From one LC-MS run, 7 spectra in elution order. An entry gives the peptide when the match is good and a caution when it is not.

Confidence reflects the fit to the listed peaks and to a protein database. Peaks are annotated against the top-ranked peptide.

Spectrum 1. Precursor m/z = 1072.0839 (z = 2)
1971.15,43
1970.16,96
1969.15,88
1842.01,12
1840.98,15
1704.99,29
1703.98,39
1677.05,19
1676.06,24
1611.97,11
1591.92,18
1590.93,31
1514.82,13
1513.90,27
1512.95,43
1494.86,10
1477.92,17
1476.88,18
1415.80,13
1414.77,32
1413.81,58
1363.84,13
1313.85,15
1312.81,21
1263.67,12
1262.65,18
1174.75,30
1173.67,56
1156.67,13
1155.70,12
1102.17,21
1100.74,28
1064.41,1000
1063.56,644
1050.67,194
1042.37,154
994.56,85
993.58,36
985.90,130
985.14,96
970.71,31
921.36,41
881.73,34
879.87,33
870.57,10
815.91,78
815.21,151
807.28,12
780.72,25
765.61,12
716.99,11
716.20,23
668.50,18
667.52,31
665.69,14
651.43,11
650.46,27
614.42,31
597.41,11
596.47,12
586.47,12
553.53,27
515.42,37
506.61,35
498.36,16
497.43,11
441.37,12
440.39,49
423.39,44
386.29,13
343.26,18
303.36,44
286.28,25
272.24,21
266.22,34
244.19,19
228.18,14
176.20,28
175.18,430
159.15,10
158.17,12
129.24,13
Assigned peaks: {"precursor-H2O++": 1063.56, "y1+": 175.18, "y13++": 815.21, "b17+ isotope": 1970.16, "b17++": 985.14, "b17+": 1969.15, "y11-NH3+": 1413.81, "y9+": 1173.67, "y3+": 440.39, "y2+": 303.36, "y3-NH3+": 423.39, "y12-NH3+": 1512.95, "b15+": 1703.98, "b5+": 515.42, "y7+": 881.73, "y14++": 879.87, "y11-NH3+ isotope": 1414.77, "b9+": 970.71, "b6+": 614.42, "b14+": 1590.93, "y5+": 667.52, "y9+ isotope": 1174.75, "b15+ isotope": 1704.99, "y5-NH3+": 650.46, "y4+": 553.53, "y12-NH3+ isotope": 1513.90, "y2-NH3+": 286.28, "y6+": 780.72, "a15+": 1676.06, "y11++": 716.20, "y10-NH3+": 1312.81, "b3+": 272.24, "b13+": 1476.88, "b14+ isotope": 1591.92, "y5+ isotope": 668.50, "b13+ isotope": 1477.92, "y10-NH3+ isotope": 1313.85, "b4+": 386.29, "y3+ isotope": 441.37, "y5-NH3+ isotope": 651.43}
Assignment: SAINEVVTREYTINIHKR
Probability: 99%
Mods: none; Matched intensity: 52%; Bonds covered: 13 of 17; Residues the ladder does not order: S1-I3, T8-R9, E10-Y11

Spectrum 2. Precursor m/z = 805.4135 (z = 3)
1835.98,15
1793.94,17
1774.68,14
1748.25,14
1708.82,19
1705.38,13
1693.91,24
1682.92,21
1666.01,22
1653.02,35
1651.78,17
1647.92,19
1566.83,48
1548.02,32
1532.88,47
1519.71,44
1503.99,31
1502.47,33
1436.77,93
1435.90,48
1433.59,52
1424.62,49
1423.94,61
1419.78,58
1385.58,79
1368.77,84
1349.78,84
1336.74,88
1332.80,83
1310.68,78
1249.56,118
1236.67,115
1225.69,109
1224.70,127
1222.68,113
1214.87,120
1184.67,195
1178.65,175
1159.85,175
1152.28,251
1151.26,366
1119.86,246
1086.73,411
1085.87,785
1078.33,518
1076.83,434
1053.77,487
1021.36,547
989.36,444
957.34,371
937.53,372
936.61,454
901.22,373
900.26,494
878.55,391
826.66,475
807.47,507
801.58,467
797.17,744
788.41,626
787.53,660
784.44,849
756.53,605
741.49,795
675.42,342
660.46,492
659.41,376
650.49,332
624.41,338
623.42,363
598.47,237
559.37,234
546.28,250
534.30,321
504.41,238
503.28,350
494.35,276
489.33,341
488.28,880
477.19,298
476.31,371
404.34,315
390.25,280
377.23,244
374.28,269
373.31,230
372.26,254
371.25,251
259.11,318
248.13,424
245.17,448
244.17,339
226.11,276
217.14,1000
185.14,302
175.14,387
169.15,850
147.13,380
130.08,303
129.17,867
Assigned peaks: {"a2+": 217.14, "y1-H2O+": 129.17, "y18++": 1085.87, "y17++": 1021.36, "y15++": 900.26, "y14++": 826.66, "y8+": 936.61, "b2+": 245.17, "y2+": 248.13, "y1+": 147.13, "y4+": 476.31, "y19++": 1151.26, "y5+": 623.42, "b4+": 503.28, "b3+": 374.28, "y3+": 377.23, "y10+": 1178.65, "b10+": 1236.67, "y12+": 1435.90, "y14+": 1651.78}
Assignment: LMEEIM[Oxidation]SEKENKTIVFVETK
Probability: 99%
Mods: oxidation on M6; Matched intensity: 28%; Bonds covered: 14 of 19; Residues the ladder does not order: S7-E8, K9-E10, N11-K12, T13-V15

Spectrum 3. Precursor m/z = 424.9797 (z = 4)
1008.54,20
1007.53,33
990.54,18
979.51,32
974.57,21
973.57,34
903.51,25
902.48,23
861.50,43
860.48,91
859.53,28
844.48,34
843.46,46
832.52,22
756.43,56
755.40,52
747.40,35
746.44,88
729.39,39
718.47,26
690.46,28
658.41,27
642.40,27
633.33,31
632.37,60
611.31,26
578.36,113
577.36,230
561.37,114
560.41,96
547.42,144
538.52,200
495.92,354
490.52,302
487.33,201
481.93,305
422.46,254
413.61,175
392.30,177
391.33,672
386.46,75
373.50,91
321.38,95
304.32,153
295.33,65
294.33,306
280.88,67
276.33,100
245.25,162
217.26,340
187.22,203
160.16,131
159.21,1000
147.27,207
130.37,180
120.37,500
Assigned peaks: {"imm(W)": 159.21, "y3+": 391.33, "imm(F)": 120.37, "y2+": 294.33, "y4+": 577.36, "y1+": 147.27, "y3+ isotope": 392.30, "b2+": 304.32, "b4+": 561.37, "y4+ isotope": 578.36, "a2+": 276.33, "b7+": 860.48, "b6+": 746.44, "b5+": 632.37, "b7+ isotope": 861.50, "b6+ isotope": 747.40, "b8+": 1007.53, "y5+": 690.46, "b8+ isotope": 1008.54, "b8-NH3+": 990.54}
Assignment: RFKEANNFLWPFK
Probability: 99%
Mods: none; Matched intensity: 50%; Bonds covered: 10 of 12; Residues the ladder does not order: R1-F2, K3-E4

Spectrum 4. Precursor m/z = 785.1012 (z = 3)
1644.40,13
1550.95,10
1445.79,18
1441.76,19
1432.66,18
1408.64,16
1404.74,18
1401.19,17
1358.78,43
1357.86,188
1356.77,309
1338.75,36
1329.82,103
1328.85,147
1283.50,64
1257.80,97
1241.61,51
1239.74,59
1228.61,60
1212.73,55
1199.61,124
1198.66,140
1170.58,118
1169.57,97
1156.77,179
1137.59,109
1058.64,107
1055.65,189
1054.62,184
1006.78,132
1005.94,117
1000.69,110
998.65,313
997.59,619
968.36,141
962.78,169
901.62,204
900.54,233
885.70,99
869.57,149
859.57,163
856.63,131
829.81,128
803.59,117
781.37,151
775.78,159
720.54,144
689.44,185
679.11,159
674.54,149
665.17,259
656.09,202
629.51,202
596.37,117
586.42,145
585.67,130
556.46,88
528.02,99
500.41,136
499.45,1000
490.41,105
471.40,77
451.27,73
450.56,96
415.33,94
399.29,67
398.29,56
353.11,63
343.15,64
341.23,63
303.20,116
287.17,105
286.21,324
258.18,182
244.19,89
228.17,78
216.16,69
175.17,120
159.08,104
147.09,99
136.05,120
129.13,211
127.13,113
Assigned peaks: {"y9++": 499.45, "y9+": 997.59, "y9+ isotope": 998.65, "b13+": 1356.77, "y8+": 900.54, "y1-H2O+": 129.13, "b12++": 629.51, "b10+": 1055.65, "b13+ isotope": 1357.86, "y19++": 1054.62, "b15++": 775.78, "b13++": 679.11, "b11++": 585.67, "b11+": 1170.58, "y7+": 803.59, "b2+": 159.08, "y1+": 147.09, "b12+": 1257.80, "b8++": 415.33, "b3-H2O+": 228.17, "y3++": 216.16, "b12-H2O+": 1239.74, "b13-H2O+": 1338.75, "b15+": 1550.95}
Assignment: ASSKDAIRLLDSVPPTAISHFK
Probability: 99%
Mods: none; Matched intensity: 43%; Bonds covered: 11 of 21; Residues the ladder does not order: A1-S2, K4-R8, T16-S19, H20-F21

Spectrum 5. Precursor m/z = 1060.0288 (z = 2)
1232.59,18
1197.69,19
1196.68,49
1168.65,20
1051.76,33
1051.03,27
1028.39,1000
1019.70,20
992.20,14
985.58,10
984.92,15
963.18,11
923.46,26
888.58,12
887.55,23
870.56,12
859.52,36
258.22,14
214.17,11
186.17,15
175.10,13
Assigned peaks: {"b11+": 1196.68, "a8+": 859.52, "precursor-NH3++": 1051.76, "precursor-H2O++": 1051.03, "y7+": 923.46, "b8+": 887.55, "b11+ isotope": 1197.69, "y1+": 175.10, "b8-NH3+": 870.56, "b8+ isotope": 888.58}
Assignment: SRLFVGNLPPDITEEEM[Oxidation]R
Probability: 60%

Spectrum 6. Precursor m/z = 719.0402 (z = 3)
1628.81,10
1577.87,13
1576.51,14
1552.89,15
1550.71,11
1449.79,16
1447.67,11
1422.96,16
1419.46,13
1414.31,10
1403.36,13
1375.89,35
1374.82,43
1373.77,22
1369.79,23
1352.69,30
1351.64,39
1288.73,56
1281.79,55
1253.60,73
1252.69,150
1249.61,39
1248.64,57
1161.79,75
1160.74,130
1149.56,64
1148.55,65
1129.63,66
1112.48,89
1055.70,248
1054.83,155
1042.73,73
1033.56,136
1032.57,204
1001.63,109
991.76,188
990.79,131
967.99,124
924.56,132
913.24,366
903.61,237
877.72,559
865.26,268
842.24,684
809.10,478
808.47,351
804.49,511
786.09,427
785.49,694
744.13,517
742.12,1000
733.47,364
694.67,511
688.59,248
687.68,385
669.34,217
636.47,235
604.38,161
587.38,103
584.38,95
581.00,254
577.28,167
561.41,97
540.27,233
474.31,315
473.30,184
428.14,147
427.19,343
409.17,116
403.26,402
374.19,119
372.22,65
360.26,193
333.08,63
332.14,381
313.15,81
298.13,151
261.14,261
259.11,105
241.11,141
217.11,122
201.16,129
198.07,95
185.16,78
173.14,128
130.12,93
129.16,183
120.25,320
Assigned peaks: {"b15++": 842.24, "y13++": 744.13, "y12++": 694.67, "y7+": 804.49, "y6+": 733.47, "y14++": 808.47, "b4+": 427.19, "y15++": 865.26, "y10++": 581.00, "y8+": 903.61, "b5+": 540.27, "b6+": 669.34, "y9+": 1032.57, "y3+": 360.26, "y4+": 473.30, "y15+++": 577.28, "y5+": 604.38, "b3+": 298.13, "b11+": 1252.69, "y9+ isotope": 1033.56, "y10+": 1160.74, "b4-H2O+": 409.17, "y5-NH3+": 587.38, "y10+ isotope": 1161.79, "b11+ isotope": 1253.60, "y11+": 1288.73, "b12+": 1351.64, "b12+ isotope": 1352.69, "y12-H2O+": 1369.79}
Assignment: [Gln->pyro-Glu]-QGEELEVVQKEVAEMLKGR
Probability: 99%
Mods: cyclisation to pyroglutamate on the N-terminus; Matched intensity: 40%; Bonds covered: 14 of 18; Residues the ladder does not order: Q1-E3, K17-R19

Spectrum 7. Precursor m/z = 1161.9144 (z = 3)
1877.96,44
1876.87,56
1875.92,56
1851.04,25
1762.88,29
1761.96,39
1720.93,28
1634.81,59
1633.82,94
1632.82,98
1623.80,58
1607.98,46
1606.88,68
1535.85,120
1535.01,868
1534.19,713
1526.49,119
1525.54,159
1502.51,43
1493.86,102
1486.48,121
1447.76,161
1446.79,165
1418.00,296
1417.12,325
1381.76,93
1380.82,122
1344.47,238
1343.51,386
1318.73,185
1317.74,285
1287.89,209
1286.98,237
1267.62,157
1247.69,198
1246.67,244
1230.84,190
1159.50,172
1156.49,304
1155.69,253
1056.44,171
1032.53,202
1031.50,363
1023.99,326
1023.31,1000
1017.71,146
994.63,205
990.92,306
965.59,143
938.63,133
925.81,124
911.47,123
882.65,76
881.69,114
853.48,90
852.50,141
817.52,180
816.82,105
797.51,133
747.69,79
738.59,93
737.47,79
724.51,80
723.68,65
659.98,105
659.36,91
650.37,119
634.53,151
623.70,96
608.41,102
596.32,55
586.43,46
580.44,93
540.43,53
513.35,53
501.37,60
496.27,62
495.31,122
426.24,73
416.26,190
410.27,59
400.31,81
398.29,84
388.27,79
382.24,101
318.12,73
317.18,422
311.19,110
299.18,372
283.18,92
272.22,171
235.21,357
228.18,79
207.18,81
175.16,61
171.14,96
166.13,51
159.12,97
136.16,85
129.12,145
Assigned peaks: {"y26++": 1535.01, "b3+": 317.18, "b3-H2O+": 299.18, "y26+++": 1023.99, "b4+": 416.26, "y2+": 272.22, "b11+": 1267.62, "b11++": 634.53, "b7+": 797.51, "b16++": 925.81, "b5-H2O+": 495.31, "b12+": 1380.82, "y25++": 1486.48, "b6+": 650.37, "b13+": 1493.86, "y3-H2O+": 382.24, "imm(W)": 159.12, "b2-H2O+": 171.14, "b12+ isotope": 1381.76, "b4-H2O+": 398.29, "y3+": 400.31, "b13++": 747.69, "a4+": 388.27, "y1+": 175.16, "y4+": 501.37, "b5+": 513.35, "y5-H2O+": 586.43, "b15+": 1720.93}
Assignment: STQVPHFLLEDLLLNEWEASKCNIVCTQPR
Probability: 99%
Mods: none; Matched intensity: 28%; Bonds covered: 14 of 29; Residues the ladder does not order: S1-Q3, L8-D11, L14-N15, W17-C26

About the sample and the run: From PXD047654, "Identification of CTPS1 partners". This one is from Homo sapiens. The study asks which proteins associate with the CTP synthetase CTPS1. GFP-tagged CTPS1 or GFP alone was stably expressed in CTPS1-knockout HEK293T cells and pulled down with anti-GFP beads for interactor identification by LC-MS/MS, with four independent samples per bait. Sample conditions: strain: HEK293T; material: cells; extract: GFP-Trap immunoprecipitate, on-bead tryptic digest. For digestion, trypsin was used. Instrument and fragmentation method: Orbitrap Fusion, HCD. Fragments were measured at unit resolution, so match them within 0.5 m/z.